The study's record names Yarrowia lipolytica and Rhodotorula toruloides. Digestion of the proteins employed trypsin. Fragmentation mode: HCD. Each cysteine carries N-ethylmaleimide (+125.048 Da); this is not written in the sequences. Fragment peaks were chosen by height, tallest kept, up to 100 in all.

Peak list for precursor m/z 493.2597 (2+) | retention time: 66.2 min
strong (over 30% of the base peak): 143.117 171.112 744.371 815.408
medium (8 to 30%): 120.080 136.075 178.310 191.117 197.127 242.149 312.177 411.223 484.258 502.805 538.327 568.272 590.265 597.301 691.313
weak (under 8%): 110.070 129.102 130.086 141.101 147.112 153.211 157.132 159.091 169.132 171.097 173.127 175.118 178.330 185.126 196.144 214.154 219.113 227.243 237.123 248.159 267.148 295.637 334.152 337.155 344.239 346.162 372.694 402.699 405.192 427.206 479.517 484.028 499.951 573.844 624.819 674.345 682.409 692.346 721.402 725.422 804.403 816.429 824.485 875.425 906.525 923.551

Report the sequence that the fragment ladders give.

Precursor (2+) at m/z 493.2597: neutral mass 984.505 Da.

y series (read from the C-terminus; start 19.018, water plus a proton):
y1 147.112: +128.094 = K
y2 248.159: +101.047 = T
y3 411.223: +163.064 = Y
y4 597.301: +186.078 = W
y5 744.371: +147.070 = F
y6 815.408: +71.037 = A
Remaining mass between the last y ion and MH+: 170.10 = a gap that may be A + V, or G + L/I (this step gives no order)

The b-ion series, read from the N-terminus, with a start of 1.007 (one proton):
b2 171.112: +170.105 = a gap that may be A + V, or G + L/I (this step gives no order)
b3 242.149: +71.037 = A

Result: (170.105 Da)AFWYTK, incomplete where a mass is shown.

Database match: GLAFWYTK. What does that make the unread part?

GL accounts for the 170.105 gap (calc. 170.106).
Its calculated mass is 984.507 Da, and the precursor gives 984.505.

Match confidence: 0.99
Fragment ions: {"120.08": "immonium F", "129.10": "y1-H2O", "130.09": "y1-NH3", "136.08": "immonium Y", "143.12": "a2", "147.11": "y1", "157.13": "int LA-CO", "159.09": "immonium W", "171.11": "b2", "185.13": "int LA", "191.12": "int AF-CO", "214.15": "a3", "219.11": "int AF", "242.15": "b3", "248.16": "y2", "334.15": "int FW", "372.69": "y5^2+", "405.19": "int AFW", "411.22": "y3", "484.26": "parent-H2O^2+", "597.30": "y4", "744.37": "y5", "815.41": "y6"}